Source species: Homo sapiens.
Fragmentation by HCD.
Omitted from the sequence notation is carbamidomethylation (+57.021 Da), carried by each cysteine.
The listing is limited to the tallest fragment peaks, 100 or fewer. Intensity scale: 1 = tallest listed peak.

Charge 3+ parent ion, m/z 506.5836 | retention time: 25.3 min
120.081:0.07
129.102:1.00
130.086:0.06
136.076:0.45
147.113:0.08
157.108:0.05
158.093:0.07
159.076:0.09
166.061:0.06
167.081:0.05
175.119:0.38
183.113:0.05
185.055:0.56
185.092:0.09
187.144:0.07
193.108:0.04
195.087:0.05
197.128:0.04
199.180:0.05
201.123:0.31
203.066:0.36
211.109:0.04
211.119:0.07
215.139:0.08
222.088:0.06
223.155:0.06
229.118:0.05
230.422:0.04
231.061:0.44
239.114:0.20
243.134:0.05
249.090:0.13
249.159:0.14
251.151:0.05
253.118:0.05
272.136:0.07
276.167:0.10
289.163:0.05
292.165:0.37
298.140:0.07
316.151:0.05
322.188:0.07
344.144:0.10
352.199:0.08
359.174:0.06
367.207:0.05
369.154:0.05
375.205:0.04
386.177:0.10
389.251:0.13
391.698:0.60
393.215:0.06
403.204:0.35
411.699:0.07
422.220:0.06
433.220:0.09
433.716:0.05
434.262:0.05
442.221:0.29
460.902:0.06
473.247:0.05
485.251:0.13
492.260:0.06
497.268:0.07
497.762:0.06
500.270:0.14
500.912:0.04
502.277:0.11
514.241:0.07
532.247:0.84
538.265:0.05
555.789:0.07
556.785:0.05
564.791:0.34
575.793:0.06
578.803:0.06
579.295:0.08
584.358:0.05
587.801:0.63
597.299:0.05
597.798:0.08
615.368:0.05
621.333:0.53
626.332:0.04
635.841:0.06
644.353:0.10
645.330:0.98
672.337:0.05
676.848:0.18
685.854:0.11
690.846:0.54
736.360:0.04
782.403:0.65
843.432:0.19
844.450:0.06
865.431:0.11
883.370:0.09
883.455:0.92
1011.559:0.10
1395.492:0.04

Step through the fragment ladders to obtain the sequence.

At charge 3+, a precursor m/z of 506.5836 gives a neutral mass of 1516.729 Da.

Stepping through the y ions from the C-terminus, beginning from water plus a proton (19.018):
y1 175.119: +156.101 = R
y2 289.163: +114.044 = N
y3 403.204: +114.041 = N
y4 532.247: +129.043 = E
y5 645.330: +113.083 = L/I
Whole peptide (MH+) minus the last y ion: 872.41 = a gap, left open

b ions in order from the N-terminus, measured from a proton (1.007):
b2 231.061: +230.054 = a mass that would fit D + D
b3 344.144: +113.083 = L/I

Joining the ladders at b 344.144 and y 645.330: 529.27 = a gap, left open

That gives [230.054 Da]L[529.27 Da]LENNR; these steps do not settle the rest. Leu and Ile weigh the same, so both are written L.

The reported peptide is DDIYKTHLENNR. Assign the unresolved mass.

230.054 = DD (calculated 230.054)
529.27 = YKTH (calculated 529.265)
The peptide's calculated mass is 1516.727 Da.

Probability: 0.99
Matched peaks: 136.076 -> immonium Y; 157.108 -> y1-H2O+; 158.093 -> y1-NH3+; 175.119 -> y1+; 201.123 -> int. DI-CO; 203.066 -> a2+; 211.119 -> int. TH-CO; 215.139 -> int. LE-CO; 223.155 -> int. HL-CO; 229.118 -> int. DI; 231.061 -> b2+; 239.114 -> int. TH; 243.134 -> int. LE; 251.151 -> int. HL; 272.136 -> y2-NH3+; 289.163 -> y2+; 292.165 -> int. YK; 316.151 -> a3+; 344.144 -> b3+; 352.199 -> int. THL; 367.207 -> int. KTH; 375.205 -> int. YKT-H2O; 386.177 -> y3-NH3+; 391.698 -> y6++; 393.215 -> int. YKT; 403.204 -> y3+; 433.220 -> y7-H2O++; 442.221 -> y7++; 497.268 -> y8-H2O++; 500.912 -> parent-NH3+++; 514.241 -> y4-H2O+; 532.247 -> y4+; 587.801 -> y9++; 645.330 -> y5+; 865.431 -> y7-H2O+